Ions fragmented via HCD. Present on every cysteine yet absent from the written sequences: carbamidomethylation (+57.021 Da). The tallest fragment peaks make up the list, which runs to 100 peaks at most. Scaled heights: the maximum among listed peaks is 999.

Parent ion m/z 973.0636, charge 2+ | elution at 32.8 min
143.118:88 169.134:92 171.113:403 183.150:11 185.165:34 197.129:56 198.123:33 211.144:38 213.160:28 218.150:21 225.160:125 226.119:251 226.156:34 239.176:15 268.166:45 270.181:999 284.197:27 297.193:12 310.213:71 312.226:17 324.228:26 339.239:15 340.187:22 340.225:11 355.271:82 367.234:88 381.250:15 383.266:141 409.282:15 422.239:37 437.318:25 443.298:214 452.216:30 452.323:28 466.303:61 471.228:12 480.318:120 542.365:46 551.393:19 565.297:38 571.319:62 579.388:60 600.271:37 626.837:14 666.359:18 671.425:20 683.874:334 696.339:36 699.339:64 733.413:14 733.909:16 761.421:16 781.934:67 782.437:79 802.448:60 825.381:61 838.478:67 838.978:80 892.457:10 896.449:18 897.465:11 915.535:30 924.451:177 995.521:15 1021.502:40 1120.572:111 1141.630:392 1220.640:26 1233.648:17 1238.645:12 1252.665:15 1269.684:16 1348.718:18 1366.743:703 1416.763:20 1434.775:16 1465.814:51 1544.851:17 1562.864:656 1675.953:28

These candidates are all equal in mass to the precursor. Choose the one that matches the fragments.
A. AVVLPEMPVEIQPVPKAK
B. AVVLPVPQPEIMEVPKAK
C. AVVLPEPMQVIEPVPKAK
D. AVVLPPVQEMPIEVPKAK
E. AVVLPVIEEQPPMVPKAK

AVVLPVPQPEIMEVPKAK, labeled B. Matched fragment ions of the b and y series: 13 for A, 21 for B, 13 for C, 16 for D and 16 for E.

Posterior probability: 99%
Peak identities:
143.118,a2
169.134,PV-CO internal
171.113,b2
183.150,LP-CO internal
185.165,VL-CO internal
197.129,PV internal
198.123,PQ-CO internal
211.144,LP internal
213.160,VL internal
218.150,y2
226.119,PQ internal
226.156,PK internal
270.181,b3
297.193,PKA internal
310.213,VLP internal
312.226,VVL internal
340.187,PEI internal
355.271,a4
383.266,b4
409.282,VVLP internal
422.239,PVPQ internal
443.298,y4
452.216,PQPE internal
452.323,a5
471.228,PEIM internal
480.318,b5
542.365,y5
551.393,a6
565.297,PQPEI internal
571.319,y10^2
579.388,b6
600.271,PEIME internal
626.837,y11-NH3^2
683.874,y12^2
696.339,PQPEIM internal
699.339,PEIMEV internal
733.413,y13^2
733.909,y13^2+i
781.934,y14^2
782.437,y14^2+i
802.448,y7
838.478,y15^2
838.978,y15^2+i
915.535,y8
1141.630,y10
1252.665,y11-NH3
1269.684,y11
1366.743,y12
1465.814,y13
1544.851,y14-H2O
1562.864,y14
1675.953,y15